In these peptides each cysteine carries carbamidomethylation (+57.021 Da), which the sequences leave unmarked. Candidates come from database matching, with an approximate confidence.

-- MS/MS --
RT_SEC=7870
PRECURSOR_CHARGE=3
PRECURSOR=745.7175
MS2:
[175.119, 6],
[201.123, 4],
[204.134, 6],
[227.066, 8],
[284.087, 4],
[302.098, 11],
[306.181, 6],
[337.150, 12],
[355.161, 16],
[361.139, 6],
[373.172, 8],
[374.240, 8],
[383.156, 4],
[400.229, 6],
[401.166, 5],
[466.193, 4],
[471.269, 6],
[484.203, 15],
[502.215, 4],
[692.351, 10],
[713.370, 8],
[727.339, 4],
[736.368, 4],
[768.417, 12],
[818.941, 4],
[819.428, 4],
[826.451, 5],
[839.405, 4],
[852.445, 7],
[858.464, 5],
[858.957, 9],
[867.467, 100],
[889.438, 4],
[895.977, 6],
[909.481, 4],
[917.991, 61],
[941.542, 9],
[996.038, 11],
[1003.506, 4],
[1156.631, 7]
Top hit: EDGVTPTPVREDILNQAPQR (secure, 99%)
Modified residues: none; Calculated mass: 2234.1291 Da; Precursor mass error: +0.7 ppm; Explained intensity: 71%; Backbone bonds with an ion: 11 of 19; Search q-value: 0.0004; Neutral mass: 2234.131 Da; Residues the ladder does not order: E1-D2, P8-I13, N15-Q16, P18-Q19
Assigned peaks: 175.12 y1, 201.12 internal-VT, 227.07 b2-H2O, 284.09 b3-H2O, 302.10 b3, 373.17 a4, 383.16 b4-H2O, 400.23 y3, 401.17 b4, 471.27 y4, 484.20 b5-H2O, 502.22 b5, 713.37 y6, 768.42 y13(2+), 818.94 y14(2+), 826.45 y7, 858.46 y15-H2O(2+), 858.96 y15-NH3(2+), 867.47 y15(2+), 909.48 y16-NH3(2+), 917.99 y16(2+), 996.04 y18(2+)

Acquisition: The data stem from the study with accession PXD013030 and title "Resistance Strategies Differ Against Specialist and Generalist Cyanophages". The sample: organism: Synechococcus; treatment: cyanophage infection. The peptides come from proteins digested with trypsin. Instrument: Q Exactive, HCD.